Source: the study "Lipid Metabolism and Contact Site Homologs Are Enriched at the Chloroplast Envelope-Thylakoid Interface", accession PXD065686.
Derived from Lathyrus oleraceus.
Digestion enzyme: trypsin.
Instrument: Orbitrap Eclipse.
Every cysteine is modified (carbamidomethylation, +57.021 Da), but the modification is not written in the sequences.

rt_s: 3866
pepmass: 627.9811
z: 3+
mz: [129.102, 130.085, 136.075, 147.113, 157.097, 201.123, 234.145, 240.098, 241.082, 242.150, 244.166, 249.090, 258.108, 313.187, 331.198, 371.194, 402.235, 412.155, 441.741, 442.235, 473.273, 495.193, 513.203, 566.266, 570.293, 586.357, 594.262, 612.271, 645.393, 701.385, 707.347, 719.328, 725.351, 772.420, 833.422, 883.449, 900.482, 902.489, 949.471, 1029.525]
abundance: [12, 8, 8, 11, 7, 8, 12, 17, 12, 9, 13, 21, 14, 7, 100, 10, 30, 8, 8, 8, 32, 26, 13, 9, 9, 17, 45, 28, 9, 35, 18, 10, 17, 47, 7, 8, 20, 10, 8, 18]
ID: TM[Oxidation]YTVLQEQADIAAPSK
Match probability: 99%
Molecular formula: C81H132N20O29S; Precursor mass error: +1.3 ppm; Intensity explained: 89%; Backbone bonds with an ion: 15 of 16; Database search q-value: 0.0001; Neutral mass: 1880.921 Da; Residues whose order the peaks leave open: T1-M2
Peak assignments:
- 147.113: y1 +K
- 234.145: y2 +S
- 331.198: y3 +P
- 402.235: y4 +A
- 473.273: y5 +A
- 586.357: y6 +I
- 701.385: y7 +D
- 772.420: y8 +A
- 900.482: y9 +Q
- 1029.525: y10 +E
- 249.090: b2 +TM[Oxidation]
- 412.155: b3 +Y
- 513.203: b4 +T
- 612.271: b5 +V
- 725.351: b6 +L
- 129.102: y1-H2O
- 130.085: y1-NH3
- 313.187: y3-H2O
- 157.097: y3-H2O(2+)
- 883.449: y9-NH3
- 441.741: y9-H2O(2+)
- 442.235: y9-NH3(2+)
- 570.293: y11-H2O(2+)
- 495.193: b4-H2O
- 594.262: b5-H2O
- 707.347: b6-H2O
- 201.123: internal TV
- 240.098: internal QE-H2O
- 242.150: internal LQ
- 258.108: internal QE
- 371.194: internal LQE
- 136.075: imm Y